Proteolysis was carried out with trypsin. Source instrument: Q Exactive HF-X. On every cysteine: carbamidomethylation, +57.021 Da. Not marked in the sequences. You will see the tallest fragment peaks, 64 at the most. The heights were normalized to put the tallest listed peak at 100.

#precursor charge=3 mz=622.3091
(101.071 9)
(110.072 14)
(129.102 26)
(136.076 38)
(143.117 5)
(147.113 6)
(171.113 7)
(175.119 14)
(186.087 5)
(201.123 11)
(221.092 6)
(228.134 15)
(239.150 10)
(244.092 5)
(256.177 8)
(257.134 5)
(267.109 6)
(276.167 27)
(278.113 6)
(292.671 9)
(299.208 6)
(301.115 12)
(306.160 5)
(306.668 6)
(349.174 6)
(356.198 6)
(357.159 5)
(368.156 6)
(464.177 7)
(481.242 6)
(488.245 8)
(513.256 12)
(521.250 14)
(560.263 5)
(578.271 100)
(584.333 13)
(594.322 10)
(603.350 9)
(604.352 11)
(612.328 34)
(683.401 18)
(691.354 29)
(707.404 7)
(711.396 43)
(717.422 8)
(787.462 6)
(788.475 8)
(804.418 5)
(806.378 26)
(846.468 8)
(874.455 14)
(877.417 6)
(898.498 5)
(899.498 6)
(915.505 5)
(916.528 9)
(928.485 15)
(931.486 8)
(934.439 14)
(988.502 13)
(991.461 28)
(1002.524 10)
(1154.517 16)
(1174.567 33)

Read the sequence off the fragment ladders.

The precursor appears at m/z 622.3091 with charge 3+; its neutral mass is 1863.905 Da.

y ladder as read from the C-terminus, with water plus a proton (19.018) as the base:
y1 175.119: +156.101 = R
y2 306.160: +131.041 = M
y4 521.250: +215.090 = a mass that would fit N + T, or Q + S
y5 578.271: +57.021 = G
y6 691.354: +113.083 = L/I
y7 806.378: +115.024 = D
y8 877.417: +71.039 = A
y9 934.439: +57.022 = G
y10 991.461: +57.022 = G
y11 1154.517: +163.056 = Y
Spacing between the final y ion and MH+: 710.40 = a gap, not read here

b series | from N-terminus | start H+ (1.007):
b2 256.177: +255.170 = a mass that would fit R + V
b4 513.256: +257.079 = a mass that would fit C(+57.02) + P
b5 612.328: +99.072 = V
b6 711.396: +99.068 = V
b7 874.455: +163.059 = Y
b8 931.486: +57.031 = G
b9 988.502: +57.016 = G
b ion 1174.567: +186.065 = a mass that would fit W, or A + D, or E + G

Reading, N- to C-terminus: (255.170 Da)(257.079 Da)VVYGGADLG(215.090 Da)MR (unresolved stretches are given as masses). L is written for L/I.

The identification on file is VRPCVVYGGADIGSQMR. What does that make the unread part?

255.170 Da is VR, whose residues add up to 255.170.
257.079 Da is PC(+57.02), whose residues add up to 257.083.
215.090 Da is SQ, whose residues add up to 215.091.
Calculated mass 1863.908 Da; observed 1863.905 Da.

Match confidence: 99%
Fragment assignments: {"101.071": "Q immonium", "136.076": "Y immonium", "143.117": "int IG-CO", "171.113": "int IG", "175.119": "y1", "186.087": "int GGA", "221.092": "int YG", "239.150": "b2-NH3", "244.092": "int GAD", "256.177": "b2", "257.134": "b4++", "278.113": "int YGG", "301.115": "int GGAD", "306.160": "y2", "306.668": "b5++", "356.198": "b6++", "357.159": "int PCV", "513.256": "b4", "521.250": "y4", "560.263": "y5-H2O", "578.271": "y5", "584.333": "a5", "594.322": "b5-H2O", "612.328": "b5", "683.401": "a6", "691.354": "y6", "711.396": "b6", "806.378": "y7", "846.468": "a7", "874.455": "b7", "877.417": "y8", "931.486": "b8", "934.439": "y9", "988.502": "b9", "991.461": "y10", "1154.517": "y11", "1174.567": "b11"}